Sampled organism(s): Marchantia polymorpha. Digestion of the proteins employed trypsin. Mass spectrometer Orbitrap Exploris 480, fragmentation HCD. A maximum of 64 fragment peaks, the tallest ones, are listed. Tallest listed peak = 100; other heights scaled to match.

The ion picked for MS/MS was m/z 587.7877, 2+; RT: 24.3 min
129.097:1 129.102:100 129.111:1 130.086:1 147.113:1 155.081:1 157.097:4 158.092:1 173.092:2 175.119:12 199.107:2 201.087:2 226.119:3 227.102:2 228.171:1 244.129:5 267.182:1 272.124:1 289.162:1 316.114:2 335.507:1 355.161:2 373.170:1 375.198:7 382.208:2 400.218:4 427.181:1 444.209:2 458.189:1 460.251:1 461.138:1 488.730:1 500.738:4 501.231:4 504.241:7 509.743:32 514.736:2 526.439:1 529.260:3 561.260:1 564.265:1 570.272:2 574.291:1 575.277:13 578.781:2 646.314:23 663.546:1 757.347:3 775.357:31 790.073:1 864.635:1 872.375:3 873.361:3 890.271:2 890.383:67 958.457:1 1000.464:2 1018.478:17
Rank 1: GVKDEAAEAER
Match confidence: 99%
Theoretical neutral mass: 1173.5626 Da
Bonds covered: 8 of 10
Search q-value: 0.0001
Order not shown by the fragments: G1-V2, A9-E10
Ion assignments: 129.102: a2+ | 157.097: b2+ | 158.092: y1-NH3+ | 173.092: int EA-CO | 175.119: y1+ | 201.087: int EA | 228.171: int VK | 244.129: int KD | 267.182: b3-H2O+ | 272.124: int EAA | 316.114: int DEA | 355.161: int KDE-H2O | 373.170: int KDE | 375.198: y3+ | 382.208: b4-H2O+ | 400.218: b4+ | 444.209: int KDEA | 501.231: y9-NH3++ | 504.241: y4+ | 509.743: y9++ | 529.260: b5+ | 575.277: y5+ | 578.781: prec-H2O++ | 646.314: y6+ | 757.347: y7-H2O+ | 775.357: y7+ | 872.375: y8-H2O+ | 873.361: y8-NH3+ | 890.383: y8+ | 1000.464: b10+ | 1018.478: y9+